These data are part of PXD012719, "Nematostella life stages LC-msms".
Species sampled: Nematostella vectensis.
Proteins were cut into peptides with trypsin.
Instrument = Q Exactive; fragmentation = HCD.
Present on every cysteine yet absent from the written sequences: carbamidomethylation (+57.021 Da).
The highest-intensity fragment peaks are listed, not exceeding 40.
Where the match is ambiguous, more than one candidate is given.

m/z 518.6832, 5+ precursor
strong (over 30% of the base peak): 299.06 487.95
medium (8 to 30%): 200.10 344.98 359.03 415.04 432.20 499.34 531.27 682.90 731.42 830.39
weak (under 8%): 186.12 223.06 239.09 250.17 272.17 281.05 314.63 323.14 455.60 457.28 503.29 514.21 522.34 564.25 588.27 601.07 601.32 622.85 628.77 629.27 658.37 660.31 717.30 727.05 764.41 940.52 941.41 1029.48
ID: VAQLEEGKSADPPAKKPEEKPAAAK, probability 60%
Ions assigned:
y5 457.28
y9 940.52
y13++ 682.90
y13+++ 455.60
y14++ 731.42
y14+++ 487.95
y22+++ 764.41
internal PPAKK 522.34